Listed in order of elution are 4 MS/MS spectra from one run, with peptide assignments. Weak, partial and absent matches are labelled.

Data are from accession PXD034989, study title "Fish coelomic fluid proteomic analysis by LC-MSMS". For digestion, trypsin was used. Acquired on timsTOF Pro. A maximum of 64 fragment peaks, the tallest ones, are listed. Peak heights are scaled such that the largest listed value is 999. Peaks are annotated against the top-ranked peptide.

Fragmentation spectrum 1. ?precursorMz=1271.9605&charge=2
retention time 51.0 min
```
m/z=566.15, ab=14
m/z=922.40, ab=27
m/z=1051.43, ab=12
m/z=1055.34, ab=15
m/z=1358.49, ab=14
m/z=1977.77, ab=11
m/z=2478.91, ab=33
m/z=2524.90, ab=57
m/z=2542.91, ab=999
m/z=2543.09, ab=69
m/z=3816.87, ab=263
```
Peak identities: 922.40 y8 | 1051.43 y9 | 1358.49 y11 | 1977.77 y16 | 566.15 b4 | 2542.91 prec
Best hit: EC(+57.02)M(+15.99)EPYMDLC(+57.02)M(+15.99)EPC(+57.02)TQDSSK
Estimated probability: 60%

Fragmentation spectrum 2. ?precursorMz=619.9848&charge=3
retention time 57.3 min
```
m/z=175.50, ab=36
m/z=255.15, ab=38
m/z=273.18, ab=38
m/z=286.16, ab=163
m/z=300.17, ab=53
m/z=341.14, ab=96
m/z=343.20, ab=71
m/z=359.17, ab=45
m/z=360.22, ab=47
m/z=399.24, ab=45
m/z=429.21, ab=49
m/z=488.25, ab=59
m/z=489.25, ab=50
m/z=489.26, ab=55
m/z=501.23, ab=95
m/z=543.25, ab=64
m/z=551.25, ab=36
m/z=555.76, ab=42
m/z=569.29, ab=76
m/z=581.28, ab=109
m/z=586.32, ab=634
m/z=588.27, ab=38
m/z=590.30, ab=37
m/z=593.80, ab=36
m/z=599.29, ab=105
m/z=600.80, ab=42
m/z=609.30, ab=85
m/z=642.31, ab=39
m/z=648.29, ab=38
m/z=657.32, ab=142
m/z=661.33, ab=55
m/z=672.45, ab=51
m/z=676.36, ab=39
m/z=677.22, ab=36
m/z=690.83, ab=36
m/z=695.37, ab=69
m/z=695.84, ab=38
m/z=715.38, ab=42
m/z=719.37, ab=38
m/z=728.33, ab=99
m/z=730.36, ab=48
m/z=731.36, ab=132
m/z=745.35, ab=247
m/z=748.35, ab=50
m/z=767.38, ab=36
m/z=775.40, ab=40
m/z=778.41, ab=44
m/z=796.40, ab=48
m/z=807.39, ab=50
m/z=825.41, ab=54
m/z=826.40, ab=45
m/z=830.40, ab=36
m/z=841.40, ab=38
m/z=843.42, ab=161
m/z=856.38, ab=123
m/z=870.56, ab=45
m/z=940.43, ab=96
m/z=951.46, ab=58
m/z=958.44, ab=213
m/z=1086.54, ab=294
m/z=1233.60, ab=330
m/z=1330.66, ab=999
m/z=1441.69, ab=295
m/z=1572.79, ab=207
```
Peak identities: 360.22 y3 | 489.26 y4 | 586.32 y5 | 843.42 y7 | 958.44 y8 | 1086.54 y9 | 1233.60 y10 | 1330.66 y11 | 730.36 y12^2 | 1572.79 y13 | 286.16 b2 | 399.24 b3 | 343.20 y3-NH3 | 569.29 y5-NH3 | 825.41 y7-H2O | 826.40 y7-NH3 | 940.43 y8-H2O | 657.32 y11-NH3^2 | 1441.69 y12-H2O | 429.21 internal WLE | 488.25 internal PFKD | 501.23 internal KDEQ | 745.35 internal PFKDEQ
Best hit: VWLEPFKDEQPENVK
Estimated probability: 99%

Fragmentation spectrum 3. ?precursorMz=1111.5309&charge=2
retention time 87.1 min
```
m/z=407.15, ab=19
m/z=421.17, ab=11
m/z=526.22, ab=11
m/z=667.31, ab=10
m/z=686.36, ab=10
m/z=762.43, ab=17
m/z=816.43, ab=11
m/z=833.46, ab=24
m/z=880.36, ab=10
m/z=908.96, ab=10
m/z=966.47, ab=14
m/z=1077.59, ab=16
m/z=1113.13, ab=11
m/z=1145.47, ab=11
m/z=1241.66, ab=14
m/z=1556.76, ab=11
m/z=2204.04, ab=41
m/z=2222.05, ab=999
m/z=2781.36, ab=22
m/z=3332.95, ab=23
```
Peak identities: 762.43 y6 | 833.46 y7 | 1077.59 y9 | 407.15 b3 | 667.31 b5 | 1145.47 b9 | 816.43 y7-NH3 | 2222.05 prec
Best hit: YQDFLGEEYMIAMQSLRK
Estimated probability: 90%

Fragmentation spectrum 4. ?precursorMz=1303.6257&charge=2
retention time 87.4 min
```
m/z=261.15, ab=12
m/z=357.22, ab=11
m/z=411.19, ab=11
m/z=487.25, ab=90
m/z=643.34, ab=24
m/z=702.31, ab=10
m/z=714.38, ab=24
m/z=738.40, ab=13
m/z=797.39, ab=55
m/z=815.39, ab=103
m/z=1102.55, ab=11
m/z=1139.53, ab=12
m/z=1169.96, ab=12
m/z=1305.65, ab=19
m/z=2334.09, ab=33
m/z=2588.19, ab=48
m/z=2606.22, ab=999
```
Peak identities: 487.25 y5 | 643.34 y7 | 714.38 y8 | 702.31 b7 | 815.39 b8 | 797.39 b8-H2O | 2606.22 prec
Best hit: AAMPTETIPVLTDNMFC(+57.02)AGVPEGGK
Estimated probability: 60%